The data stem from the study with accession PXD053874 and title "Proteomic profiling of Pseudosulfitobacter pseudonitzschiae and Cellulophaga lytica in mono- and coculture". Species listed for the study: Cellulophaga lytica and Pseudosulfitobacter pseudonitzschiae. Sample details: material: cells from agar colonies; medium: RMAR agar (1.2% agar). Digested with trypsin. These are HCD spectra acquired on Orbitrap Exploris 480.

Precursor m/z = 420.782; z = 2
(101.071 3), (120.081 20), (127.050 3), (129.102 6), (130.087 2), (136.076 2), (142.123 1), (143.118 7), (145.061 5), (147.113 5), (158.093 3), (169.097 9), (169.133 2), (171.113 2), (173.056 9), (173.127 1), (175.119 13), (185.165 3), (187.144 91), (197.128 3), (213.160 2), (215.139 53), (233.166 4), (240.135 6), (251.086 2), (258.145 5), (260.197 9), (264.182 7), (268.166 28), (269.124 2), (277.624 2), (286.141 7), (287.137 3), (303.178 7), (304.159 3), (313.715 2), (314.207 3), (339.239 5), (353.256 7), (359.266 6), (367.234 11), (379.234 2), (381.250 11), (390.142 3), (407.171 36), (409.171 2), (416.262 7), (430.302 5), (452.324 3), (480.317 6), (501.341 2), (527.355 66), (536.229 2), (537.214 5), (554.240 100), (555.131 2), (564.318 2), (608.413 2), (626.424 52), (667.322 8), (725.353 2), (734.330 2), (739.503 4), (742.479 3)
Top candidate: TLVPAVIK (prob. 99%)
Bond coverage: 7 of 7
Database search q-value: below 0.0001
Species: Cellulophaga lytica
Fragment matches:
129.102	y1-H2O
130.087	y1-NH3
143.118	int AV-CO
147.113	y1
169.097	int PA
171.113	int AV
185.165	int LV-CO
187.144	a2
197.128	b2-H2O
213.160	int LV
215.139	b2
260.197	y2
264.182	y5²⁺
268.166	int VPA
313.715	y6²⁺
314.207	b3
359.266	y3
367.234	int VPAV
381.250	int LVPA
430.302	y4
527.355	y5
626.424	y6
739.503	y7